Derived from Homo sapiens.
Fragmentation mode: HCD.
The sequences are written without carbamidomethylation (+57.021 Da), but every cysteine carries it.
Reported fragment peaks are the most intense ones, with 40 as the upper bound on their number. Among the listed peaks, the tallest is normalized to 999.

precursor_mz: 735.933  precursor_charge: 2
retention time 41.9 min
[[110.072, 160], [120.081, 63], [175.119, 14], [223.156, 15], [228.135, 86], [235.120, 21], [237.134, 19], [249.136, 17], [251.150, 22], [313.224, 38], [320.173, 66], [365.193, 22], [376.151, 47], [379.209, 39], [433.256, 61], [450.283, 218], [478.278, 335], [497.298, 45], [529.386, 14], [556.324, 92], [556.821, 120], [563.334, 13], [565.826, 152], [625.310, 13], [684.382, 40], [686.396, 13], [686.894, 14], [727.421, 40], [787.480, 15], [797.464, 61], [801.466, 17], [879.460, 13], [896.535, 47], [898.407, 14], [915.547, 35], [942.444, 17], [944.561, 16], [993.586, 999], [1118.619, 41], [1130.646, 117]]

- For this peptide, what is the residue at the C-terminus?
  Arginine, symbol R.

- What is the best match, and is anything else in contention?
  VGAIHPVIQPVGQR
Confidence: secure

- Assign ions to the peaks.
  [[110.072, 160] Imm-H, [120.081, 63] n/a, [175.119, 14] y1, [223.156, 15] int IH-CO, [228.135, 86] b3, [235.120, 21] int HP, [237.134, 19] n/a, [249.136, 17] n/a, [251.150, 22] int IH, [313.224, 38] n/a, [320.173, 66] n/a, [365.193, 22] n/a, [376.151, 47] n/a, [379.209, 39] int GAIH, [433.256, 61] n/a, [450.283, 218] a5, [478.278, 335] b5, [497.298, 45] y9^2, [529.386, 14] n/a, [556.324, 92] y5, [556.821, 120] n/a, [563.334, 13] n/a, [565.826, 152] y10^2, [625.310, 13] n/a, [684.382, 40] y6, [686.396, 13] y13^2, [686.894, 14] y13^2 iso1, [727.421, 40] precursor-NH3^2, [787.480, 15] b8, [797.464, 61] y7, [801.466, 17] n/a, [879.460, 13] n/a, [896.535, 47] y8, [898.407, 14] n/a, [915.547, 35] b9, [942.444, 17] n/a, [944.561, 16] n/a, [993.586, 999] y9, [1118.619, 41] n/a, [1130.646, 117] y10]